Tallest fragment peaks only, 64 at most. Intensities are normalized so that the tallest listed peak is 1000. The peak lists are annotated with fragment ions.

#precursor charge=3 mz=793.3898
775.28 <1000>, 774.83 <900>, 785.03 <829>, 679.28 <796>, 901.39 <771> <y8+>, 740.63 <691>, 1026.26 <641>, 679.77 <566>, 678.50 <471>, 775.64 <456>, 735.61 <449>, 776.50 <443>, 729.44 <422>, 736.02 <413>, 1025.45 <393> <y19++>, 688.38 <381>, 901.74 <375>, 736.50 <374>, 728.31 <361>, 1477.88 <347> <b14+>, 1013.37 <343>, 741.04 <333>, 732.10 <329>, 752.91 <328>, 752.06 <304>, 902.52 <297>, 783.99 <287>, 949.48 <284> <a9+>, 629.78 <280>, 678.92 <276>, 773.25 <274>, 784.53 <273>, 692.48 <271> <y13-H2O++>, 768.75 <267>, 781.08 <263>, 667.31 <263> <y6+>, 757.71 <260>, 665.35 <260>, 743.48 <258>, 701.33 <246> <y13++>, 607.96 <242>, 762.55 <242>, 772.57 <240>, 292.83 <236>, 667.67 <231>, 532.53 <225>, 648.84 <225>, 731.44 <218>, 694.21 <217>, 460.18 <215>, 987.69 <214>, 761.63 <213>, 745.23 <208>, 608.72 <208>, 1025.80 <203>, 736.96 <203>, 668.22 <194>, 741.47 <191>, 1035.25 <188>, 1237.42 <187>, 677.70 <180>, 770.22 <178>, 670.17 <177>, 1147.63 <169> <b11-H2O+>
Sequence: RGDPYSEGDSTALKPHSNPPPR, 60%

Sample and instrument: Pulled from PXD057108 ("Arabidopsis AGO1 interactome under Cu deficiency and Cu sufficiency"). Source organism: Arabidopsis thaliana. Conditions of this sample: strain: Col-0; material: seedlings; time: 12 days growth; extract: Strep-Tactin affinity purification of TST-AGO1 complexes. Proteolytic enzyme: trypsin. Peptides were fragmented with CID and the spectra were recorded on Orbitrap Fusion. Fragment tolerance: 0.5 m/z.